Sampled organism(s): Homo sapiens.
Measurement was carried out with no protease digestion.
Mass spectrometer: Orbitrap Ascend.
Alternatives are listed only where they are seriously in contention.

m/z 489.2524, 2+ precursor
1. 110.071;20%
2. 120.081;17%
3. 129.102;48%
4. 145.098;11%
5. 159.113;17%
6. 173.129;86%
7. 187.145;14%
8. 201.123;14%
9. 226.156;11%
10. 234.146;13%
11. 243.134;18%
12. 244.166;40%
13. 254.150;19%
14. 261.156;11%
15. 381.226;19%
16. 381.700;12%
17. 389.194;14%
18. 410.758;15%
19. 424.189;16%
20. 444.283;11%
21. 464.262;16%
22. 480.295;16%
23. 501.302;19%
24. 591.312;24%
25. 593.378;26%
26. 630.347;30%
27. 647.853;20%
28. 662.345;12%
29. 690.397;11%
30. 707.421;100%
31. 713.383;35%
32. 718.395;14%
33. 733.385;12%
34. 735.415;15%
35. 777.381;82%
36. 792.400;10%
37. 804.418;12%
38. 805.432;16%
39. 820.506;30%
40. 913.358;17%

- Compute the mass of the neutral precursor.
  Multiplying (m/z − 1.00728) by 2 gives a neutral mass of 976.490 Da.

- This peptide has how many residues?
  It contains 9 residues.

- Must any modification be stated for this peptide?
  Yes, it has oxidation on M3.

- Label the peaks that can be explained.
  173.129 (a2), 777.381 (y7), 129.102 (y1-H2O), 713.383 (y7-CH4SO), 630.347 (y6), 501.302 (y5), 201.123 (b2), 389.194 (y7^2), 234.146 (y2), 444.283 (y4)

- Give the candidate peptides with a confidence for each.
  * SIM[Oxidation]EGPLSK, high

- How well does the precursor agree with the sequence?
  The error is +0.3 ppm relative to the theoretical m/z of 489.2522.

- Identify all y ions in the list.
  y2, y4, y5, y6 and y7.

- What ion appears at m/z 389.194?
  That's y7^2 at m/z 389.194, in other words the last 7 residues (MEGPLSK), charge 2+.

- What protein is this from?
  Oxysterol-binding protein-related protein 9 (OSBPL9, Q96SU4), residues 3 to 11.